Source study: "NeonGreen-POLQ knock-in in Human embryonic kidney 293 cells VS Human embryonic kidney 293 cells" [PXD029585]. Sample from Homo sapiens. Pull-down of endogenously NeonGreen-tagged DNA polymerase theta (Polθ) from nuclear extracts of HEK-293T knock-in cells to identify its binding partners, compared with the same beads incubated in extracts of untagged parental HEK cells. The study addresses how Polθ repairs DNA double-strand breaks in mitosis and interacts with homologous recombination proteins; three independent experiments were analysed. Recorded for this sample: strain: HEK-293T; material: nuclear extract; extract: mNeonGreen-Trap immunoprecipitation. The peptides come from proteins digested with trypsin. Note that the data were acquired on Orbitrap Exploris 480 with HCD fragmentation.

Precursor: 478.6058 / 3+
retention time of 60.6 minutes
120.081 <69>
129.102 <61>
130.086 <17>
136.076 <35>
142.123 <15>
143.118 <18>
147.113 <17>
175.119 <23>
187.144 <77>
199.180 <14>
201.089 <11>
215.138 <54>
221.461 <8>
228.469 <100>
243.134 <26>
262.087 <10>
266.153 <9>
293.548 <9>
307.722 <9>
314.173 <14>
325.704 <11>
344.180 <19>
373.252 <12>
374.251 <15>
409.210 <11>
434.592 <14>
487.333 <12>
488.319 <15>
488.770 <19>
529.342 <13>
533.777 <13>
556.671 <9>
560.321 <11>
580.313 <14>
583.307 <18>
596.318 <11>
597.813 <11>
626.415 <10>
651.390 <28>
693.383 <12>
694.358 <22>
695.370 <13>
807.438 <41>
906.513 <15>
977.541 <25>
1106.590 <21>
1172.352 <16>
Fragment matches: [(147.113, "y1"), (580.313, "y5"), (694.358, "y6"), (807.438, "y7"), (906.513, "y8"), (977.541, "y9"), (1106.590, "y10"), (215.138, "b2"), (129.102, "y1-H2O"), (130.086, "y1-NH3"), (187.144, "a2"), (314.173, "int(LEA)"), (344.180, "int(TLE)")]
Assignment: ITLEAVLNTTCKK
Reliability: 0.99
Mods: none | Monoisotopic mass: 1432.7960 Da | Error: -0.3 ppm | Matched intensity: 39% | Bond coverage: 8 of 12 | Source protein: Zinc finger CCHC domain-containing protein 17 (ZCCHC17, Q9NP64) | Protein positions: 123-135 | Protein's organism: Homo sapiens | Neutral mass: 1432.796 Da | Order not shown by the fragments: I1-T2, T9-K12